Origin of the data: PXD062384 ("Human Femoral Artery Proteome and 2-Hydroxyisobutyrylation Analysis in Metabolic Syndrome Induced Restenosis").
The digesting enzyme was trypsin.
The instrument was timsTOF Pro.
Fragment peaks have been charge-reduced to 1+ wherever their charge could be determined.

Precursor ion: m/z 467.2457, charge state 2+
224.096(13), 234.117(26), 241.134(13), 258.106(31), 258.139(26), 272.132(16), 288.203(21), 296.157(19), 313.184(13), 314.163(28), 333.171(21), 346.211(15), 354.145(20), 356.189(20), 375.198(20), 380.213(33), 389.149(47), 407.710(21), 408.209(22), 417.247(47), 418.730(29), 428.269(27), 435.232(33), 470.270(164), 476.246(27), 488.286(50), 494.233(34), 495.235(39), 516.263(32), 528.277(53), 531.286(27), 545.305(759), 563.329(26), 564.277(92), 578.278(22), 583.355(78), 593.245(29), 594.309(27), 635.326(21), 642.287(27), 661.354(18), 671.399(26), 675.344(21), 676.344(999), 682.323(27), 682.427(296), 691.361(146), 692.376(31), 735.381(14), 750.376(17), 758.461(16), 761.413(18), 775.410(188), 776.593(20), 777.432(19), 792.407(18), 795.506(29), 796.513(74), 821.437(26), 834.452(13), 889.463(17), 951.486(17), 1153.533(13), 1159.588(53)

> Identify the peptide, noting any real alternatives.
GTVMGAEIR (0.98)

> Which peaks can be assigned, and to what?
676.344 (y6+), 545.305 (y5+), 775.410 (y7+), 470.270 (y4-H2O+), 528.277 (y5-NH3+), 488.286 (y4+), 389.149 (internal-MGAE), 417.247 (y3+), 258.106 (internal-GAE), 288.203 (y2+)

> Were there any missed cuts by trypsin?
There are none.

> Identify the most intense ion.
The ion y6+ accounts for m/z 676.344: the last 6 residues (MGAEIR), charge 1+.

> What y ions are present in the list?
y2, y3, y4, y5, y6 and y7.

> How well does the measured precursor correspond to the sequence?
Error +2.0 ppm vs. calculated m/z 467.2448.